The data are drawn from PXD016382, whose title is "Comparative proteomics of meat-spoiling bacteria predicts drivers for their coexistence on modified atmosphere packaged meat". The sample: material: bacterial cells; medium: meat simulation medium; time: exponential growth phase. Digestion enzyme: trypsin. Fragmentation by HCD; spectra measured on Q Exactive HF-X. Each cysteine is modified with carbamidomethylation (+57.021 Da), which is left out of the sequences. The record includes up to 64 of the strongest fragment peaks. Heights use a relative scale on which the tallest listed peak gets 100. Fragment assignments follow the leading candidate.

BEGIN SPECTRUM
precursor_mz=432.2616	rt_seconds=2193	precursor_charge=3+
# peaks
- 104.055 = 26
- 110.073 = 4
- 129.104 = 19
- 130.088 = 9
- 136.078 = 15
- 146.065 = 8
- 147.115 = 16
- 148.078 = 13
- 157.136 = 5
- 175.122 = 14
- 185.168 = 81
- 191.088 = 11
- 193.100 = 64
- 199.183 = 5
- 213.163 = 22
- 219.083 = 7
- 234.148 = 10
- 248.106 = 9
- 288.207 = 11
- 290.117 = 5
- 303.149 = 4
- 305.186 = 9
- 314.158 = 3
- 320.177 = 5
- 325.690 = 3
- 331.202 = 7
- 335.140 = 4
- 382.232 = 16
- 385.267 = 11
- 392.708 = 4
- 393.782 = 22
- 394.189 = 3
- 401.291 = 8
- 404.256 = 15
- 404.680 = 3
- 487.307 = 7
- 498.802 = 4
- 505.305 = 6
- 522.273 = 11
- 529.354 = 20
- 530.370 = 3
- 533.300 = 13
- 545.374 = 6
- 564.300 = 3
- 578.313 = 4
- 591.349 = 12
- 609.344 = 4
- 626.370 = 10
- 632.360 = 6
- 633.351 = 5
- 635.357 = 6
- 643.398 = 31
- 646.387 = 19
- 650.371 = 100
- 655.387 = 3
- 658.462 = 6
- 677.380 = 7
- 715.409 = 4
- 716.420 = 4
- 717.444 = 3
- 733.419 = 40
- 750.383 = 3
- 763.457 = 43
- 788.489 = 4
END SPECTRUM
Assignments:
m/z 147.12: y1 +K
m/z 234.15: y2 +S
m/z 404.26: y4 +AV
m/z 505.31: y5 +T
m/z 498.80: y10^2
m/z 591.35: y13^2 +GGA
m/z 578.31: b7
m/z 677.38: b8 +V
m/z 129.10: y1-18
m/z 130.09: y1-17
m/z 110.07: imm H
Rank 1: LGGAHAAVITAVSK, probable
Theoretical neutral mass: 1293.7405 Da
Error: +17.3 ppm
Matched intensity: 12%
Precursor neutral mass: 1293.763 Da
Order taken from the database: G2-A4, H5-A7, A11-V12